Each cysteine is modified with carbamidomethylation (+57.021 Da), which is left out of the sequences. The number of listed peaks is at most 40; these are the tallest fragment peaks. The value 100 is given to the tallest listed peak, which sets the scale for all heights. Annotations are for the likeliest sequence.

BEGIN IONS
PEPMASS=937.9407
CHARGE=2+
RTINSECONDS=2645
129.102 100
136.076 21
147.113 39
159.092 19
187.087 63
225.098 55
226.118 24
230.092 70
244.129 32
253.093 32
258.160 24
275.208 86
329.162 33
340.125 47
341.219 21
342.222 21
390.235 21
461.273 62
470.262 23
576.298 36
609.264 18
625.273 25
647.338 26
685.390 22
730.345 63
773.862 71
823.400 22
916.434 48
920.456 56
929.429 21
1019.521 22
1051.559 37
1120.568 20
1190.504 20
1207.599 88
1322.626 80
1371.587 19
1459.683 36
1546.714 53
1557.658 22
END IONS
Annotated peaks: 147.113 = y1 +K | 275.208 = y2 +K | 390.235 = y3 +D | 461.273 = y4 +A | 576.298 = y5 +D | 647.338 = y6 +A | 920.456 = y8 +CL | 1019.521 = y9 +V | 1120.568 = y10 +T | 1207.599 = y11 +S | 1322.626 = y12 +D | 1459.683 = y13 +H | 730.345 = y13^2+ | 1546.714 = y14 +S | 773.862 = y14^2+ | 823.400 = y15^2+ +V | 230.092 = b1 +(+43.01)-W | 329.162 = b2 +V | 129.102 = y1-H2O | 929.429 = p-NH3^2+ | 225.098 = int(SH) | 244.129 = int(DK) | 253.093 = int(HD) | 340.125 = int(SHD) | 159.092 = imm(W)
Top candidate: (+43.01)-WVSHDSTVCLADADKK, probability 99%
Calculated monoisotopic mass: 1873.8629 Da; Precursor mass error: +2.1 ppm; Precursor neutral mass: 1873.867 Da; Order not fixed by the main ion series: C9-L10

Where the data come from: This one is from Homo sapiens. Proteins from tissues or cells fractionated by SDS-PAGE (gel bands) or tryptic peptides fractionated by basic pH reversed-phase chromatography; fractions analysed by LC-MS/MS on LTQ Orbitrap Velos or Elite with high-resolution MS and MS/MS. Conditions of this sample: clinical group: histologically normal; time: adult; material: CD4+ T cells; extract: basic reversed-phase peptide fractionation; method: basic reversed-phase fractionation, LTQ Orbitrap Elite; fraction: 01. Fragmentation used: HCD.